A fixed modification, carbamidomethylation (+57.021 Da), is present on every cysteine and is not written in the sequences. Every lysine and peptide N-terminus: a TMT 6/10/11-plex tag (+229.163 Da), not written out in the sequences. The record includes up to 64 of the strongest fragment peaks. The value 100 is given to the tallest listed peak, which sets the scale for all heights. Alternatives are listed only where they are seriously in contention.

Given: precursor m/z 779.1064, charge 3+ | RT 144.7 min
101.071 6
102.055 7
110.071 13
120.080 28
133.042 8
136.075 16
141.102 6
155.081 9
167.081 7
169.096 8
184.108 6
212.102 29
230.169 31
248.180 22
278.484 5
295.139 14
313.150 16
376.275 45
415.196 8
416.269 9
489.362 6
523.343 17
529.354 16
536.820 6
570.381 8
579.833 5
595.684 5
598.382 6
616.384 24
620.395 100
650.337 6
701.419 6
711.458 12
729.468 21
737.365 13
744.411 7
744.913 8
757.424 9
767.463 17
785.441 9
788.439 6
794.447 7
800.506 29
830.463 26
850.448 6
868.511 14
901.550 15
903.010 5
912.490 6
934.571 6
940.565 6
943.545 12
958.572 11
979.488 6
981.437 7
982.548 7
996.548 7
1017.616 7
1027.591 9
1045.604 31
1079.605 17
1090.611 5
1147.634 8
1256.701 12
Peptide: SVISLATGSPNPNTFPFK
Chance of being right: 99%
PTMs: only the fixed ones | Molecular formula: C102[13C]8H173N23[15N]2O30 | Theoretical neutral mass: 2334.2989 Da | Explained intensity: 63% | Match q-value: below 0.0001 | Protein match: Aminotransferase class I/classII large domain-containing protein (AADAT, A0ABI7WUK7) | Residues: 32-49 | Organism: Felis catus | Stretches of unproven order: S1-V2, P10-N11
Assignments: 120.080 F immonium, 184.108 int(PN-CO), 212.102 int(PN), 230.169 intact tag, 295.139 int(PNT-H2O), 313.150 int(PNT), 376.275 y1, 416.269 b2, 523.343 y2, 529.354 b3, 616.384 b4, 620.395 y3, 711.458 b5-H2O, 729.468 b5, 767.463 y4, 800.506 b6, 868.511 y5, 901.550 b7, 940.565 b8-H2O, 958.572 b8, 982.548 y6, 1017.616 a9, 1027.591 b9-H2O, 1045.604 b9, 1079.605 y7, 1256.701 b11

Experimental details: Species: Felis catus. Enzyme: trypsin. Recorded on Orbitrap Fusion Lumos.